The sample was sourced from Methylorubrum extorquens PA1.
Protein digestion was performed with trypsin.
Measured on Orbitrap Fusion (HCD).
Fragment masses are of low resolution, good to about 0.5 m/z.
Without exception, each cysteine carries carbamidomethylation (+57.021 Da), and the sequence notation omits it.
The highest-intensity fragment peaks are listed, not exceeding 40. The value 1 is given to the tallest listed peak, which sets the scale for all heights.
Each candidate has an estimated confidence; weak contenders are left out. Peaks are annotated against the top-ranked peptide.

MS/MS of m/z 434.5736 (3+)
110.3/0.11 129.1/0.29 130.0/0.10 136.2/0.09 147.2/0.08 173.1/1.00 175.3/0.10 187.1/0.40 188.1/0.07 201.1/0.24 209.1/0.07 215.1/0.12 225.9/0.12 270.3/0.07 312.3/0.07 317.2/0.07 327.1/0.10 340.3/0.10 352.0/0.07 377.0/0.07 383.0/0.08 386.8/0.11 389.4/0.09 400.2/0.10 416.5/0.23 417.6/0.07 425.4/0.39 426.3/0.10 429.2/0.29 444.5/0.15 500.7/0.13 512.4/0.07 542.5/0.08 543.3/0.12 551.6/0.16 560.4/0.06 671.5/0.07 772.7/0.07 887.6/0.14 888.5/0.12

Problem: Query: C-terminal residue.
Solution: Lysine, symbol K.

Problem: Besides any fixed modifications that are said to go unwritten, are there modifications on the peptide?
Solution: Modifications to report: none.

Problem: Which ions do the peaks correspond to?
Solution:
y1 +K	147.2
y4 +PQG	429.2
y4 2+	215.1
y5 +N	543.3
y6 +K	671.5
y7 2+ +T	386.8
y8 +D	887.6
y8 2+	444.5
y9 2+ +L	500.7
y10 2+ +T	551.6
b2 +SL	201.1
y1-H2O	129.1
y2-NH3	187.1
y10-H2O 2+	542.5
b5-H2O	512.4
a2	173.1

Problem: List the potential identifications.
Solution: SLTLDTKNPQGK - 0.99

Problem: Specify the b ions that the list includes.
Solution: b2.

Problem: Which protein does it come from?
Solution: Formyl-CoA:oxalate CoA-transferase (frc, A0A1S1NYR7), residues 69 to 80.

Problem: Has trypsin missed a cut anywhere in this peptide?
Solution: The peptide has 1, after K7.

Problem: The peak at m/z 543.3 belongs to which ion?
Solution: m/z 543.3 is labelled y5, which refers to the last 5 residues (NPQGK), charge 1+.